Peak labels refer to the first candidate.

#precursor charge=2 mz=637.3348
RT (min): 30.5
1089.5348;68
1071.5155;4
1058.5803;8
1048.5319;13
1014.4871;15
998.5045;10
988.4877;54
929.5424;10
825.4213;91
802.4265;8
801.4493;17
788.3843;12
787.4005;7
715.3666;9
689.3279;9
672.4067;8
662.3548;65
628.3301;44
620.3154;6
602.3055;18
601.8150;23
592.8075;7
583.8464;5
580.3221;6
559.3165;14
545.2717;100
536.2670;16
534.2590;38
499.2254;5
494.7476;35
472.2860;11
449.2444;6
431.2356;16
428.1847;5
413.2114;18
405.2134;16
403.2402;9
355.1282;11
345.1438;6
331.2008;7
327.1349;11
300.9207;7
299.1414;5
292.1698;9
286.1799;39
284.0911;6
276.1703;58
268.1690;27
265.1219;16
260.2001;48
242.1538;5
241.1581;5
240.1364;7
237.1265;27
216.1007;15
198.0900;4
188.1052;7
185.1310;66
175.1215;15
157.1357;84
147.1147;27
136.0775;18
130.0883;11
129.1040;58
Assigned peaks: 545.2717 y8^2, 825.4213 y6, 157.1357 a2, 1089.5348 y8, 185.1310 b2, 662.3548 y5, 276.1703 y2, 988.4877 y7, 628.3301 parent-18^2, 286.1799 b3, 534.2590 y4, 494.7476 y7^2, 268.1690 b3-18, 237.1265 internal TY-28, 601.8150 y9^2, 136.0775 imm(Y), 413.2114 y6^2, 265.1219 internal TY, 405.2134 y3, 431.2356 b4-18, 536.2670 y8-18^2, 175.1215 y1, 998.5045 b8, 292.1698 internal YK, 592.8075 y9-18^2, 449.2444 b4, 428.1847 internal TYY, 1071.5155 y8-18
Match: ALTYYKEETR (prob. 0.99)
Chemical formula: C57H88N14O19
Precursor mass error: +15.7 ppm
Backbone bonds with an ion: 9 of 9
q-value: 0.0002
Protein's organism: Carnobacterium maltaromaticum
Observed mass: 1272.655 Da
Order not fixed by the main ion series: none

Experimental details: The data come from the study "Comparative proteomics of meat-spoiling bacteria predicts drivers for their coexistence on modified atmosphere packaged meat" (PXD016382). Sample details: material: bacterial cells; medium: meat simulation medium; time: exponential growth phase. The sample was digested using trypsin. Tandem mass spectra were obtained on Q Exactive HF-X by means of HCD fragmentation.